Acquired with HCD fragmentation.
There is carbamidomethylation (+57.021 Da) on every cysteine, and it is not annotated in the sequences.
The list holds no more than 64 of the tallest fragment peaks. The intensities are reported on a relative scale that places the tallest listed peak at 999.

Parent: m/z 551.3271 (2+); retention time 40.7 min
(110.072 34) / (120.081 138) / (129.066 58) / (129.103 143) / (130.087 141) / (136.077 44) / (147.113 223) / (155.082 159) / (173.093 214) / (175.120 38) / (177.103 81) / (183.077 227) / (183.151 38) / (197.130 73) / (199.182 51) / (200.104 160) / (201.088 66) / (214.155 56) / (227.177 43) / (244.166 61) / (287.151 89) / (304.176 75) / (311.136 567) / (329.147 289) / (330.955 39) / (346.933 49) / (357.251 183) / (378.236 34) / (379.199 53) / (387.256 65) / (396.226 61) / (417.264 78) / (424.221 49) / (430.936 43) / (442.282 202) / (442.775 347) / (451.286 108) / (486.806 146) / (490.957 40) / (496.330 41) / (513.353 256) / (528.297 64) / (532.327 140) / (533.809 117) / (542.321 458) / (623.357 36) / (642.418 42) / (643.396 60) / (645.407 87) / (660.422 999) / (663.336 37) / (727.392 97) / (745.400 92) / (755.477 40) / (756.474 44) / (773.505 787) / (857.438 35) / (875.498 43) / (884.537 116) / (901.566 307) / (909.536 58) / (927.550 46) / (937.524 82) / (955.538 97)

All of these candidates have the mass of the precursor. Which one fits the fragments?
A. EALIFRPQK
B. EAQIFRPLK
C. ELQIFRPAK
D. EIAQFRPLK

Chosen: B (EAQIFRPLK).

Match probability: 99%
Fragment matches:
ion	m/z
imm(F)	120.081
y1-H2O+	129.103
y1-NH3+	130.087
y1+	147.113
a2+	173.093
b2-H2O+	183.077
int. AQ	200.104
b2+	201.088
int. FR	304.176
b3-H2O+	311.136
b3+	329.147
y3+	357.251
y6++	387.256
int. IFR	417.264
b4-H2O+	424.221
y7-NH3++	442.775
y7++	451.286
y8++	486.806
y4-NH3+	496.330
y4+	513.353
prec-H2O++	542.321
y5-NH3+	643.396
y5+	660.422
b6-H2O+	727.392
b6+	745.400
y6-NH3+	756.474
y6+	773.505
y7-NH3+	884.537
y7+	901.566
a8+	927.550
b8-H2O+	937.524
b8+	955.538